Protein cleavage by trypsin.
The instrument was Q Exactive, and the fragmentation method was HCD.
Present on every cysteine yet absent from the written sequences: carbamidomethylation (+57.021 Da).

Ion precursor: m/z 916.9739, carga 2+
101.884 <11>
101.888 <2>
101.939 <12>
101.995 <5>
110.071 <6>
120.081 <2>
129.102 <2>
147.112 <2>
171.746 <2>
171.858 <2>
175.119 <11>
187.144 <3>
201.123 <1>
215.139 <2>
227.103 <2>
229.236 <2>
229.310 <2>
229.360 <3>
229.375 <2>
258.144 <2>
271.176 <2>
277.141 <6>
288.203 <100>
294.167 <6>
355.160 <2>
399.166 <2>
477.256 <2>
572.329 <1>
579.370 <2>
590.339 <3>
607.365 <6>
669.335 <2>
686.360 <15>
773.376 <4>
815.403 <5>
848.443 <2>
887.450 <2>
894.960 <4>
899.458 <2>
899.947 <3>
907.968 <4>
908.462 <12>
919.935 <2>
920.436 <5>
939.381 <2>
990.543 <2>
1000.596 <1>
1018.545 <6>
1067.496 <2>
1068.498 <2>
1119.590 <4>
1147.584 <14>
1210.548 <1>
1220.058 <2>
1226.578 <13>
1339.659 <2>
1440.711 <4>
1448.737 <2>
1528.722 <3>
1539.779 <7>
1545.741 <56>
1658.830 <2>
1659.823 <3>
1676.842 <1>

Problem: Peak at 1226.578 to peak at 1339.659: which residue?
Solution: The two peaks differ by 113.081; this matches leucine or isoleucine (L/I), residue mass 113.084.

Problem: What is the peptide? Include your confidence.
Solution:
1) HRVTLPGQEEPWDIR 99%

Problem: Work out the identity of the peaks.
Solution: 110.071 -> immonium H, 175.119 -> y1, 187.144 -> internal-TL-CO, 201.123 -> internal-VT, 215.139 -> internal-TL, 227.103 -> internal-EP, 271.176 -> y2-NH3, 277.141 -> b2-NH3, 288.203 -> y2, 294.167 -> b2, 399.166 -> internal-PWD, 477.256 -> b4-NH3, 579.370 -> a5, 590.339 -> b5-NH3, 607.365 -> b5, 669.335 -> y5-NH3, 686.360 -> y5, 773.376 -> b13 2+, 815.403 -> y6, 848.443 -> y14 2+, 907.968 -> precursor-H2O 2+, 908.462 -> precursor-NH3 2+, 990.543 -> a9, 1018.545 -> b9, 1119.590 -> a10, 1147.584 -> b10, 1226.578 -> y10, 1339.659 -> y11, 1440.711 -> y12, 1528.722 -> b13-NH3, 1539.779 -> y13, 1545.741 -> b13, 1658.830 -> b14, 1659.823 -> b14 13C

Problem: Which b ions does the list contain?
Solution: b2, b5, b9, b10, b13 and b14.

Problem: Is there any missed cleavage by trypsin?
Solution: Yes; the enzyme missed 1, after R2.